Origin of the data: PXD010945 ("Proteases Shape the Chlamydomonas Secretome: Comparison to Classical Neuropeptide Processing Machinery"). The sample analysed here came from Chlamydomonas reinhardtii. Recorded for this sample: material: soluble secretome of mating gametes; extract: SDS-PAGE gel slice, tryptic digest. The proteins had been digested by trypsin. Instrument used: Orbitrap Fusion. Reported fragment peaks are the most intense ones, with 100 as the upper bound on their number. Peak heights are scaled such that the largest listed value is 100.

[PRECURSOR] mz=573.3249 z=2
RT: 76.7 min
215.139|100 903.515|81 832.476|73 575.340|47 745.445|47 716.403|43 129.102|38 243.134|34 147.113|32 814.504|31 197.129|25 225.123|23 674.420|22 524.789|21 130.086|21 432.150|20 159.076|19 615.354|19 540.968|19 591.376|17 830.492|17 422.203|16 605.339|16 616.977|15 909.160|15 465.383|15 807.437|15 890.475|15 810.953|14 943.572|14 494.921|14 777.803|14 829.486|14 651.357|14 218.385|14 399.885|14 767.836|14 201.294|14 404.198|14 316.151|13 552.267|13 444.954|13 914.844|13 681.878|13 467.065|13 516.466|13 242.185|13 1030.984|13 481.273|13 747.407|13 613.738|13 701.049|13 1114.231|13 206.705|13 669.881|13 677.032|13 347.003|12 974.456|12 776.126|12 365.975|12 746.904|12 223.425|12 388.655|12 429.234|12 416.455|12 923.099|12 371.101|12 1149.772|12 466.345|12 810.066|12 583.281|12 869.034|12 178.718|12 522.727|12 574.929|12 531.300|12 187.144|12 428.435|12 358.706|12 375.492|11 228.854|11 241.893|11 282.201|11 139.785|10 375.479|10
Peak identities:
147.113: y1+
575.340: y5+
745.445: y7+
832.476: y8+
903.515: y9+
243.134: b2+
129.102: y1-H2O+
130.086: y1-NH3+
242.185: y2-H2O+
225.123: b2-H2O+
215.139: a2+
316.151: int SEV
429.234: int ISEV
Interpretation: ELASGISEVIK
Confidence: 99%
Monoisotopic mass: 1144.6340 Da | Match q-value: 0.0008 | From protein: 3-dehydroquinate synthase, chloroplastic (CHLRE_08g368950v5, A8J463) | Taxon: Chlamydomonas reinhardtii | Neutral mass: 1144.635 Da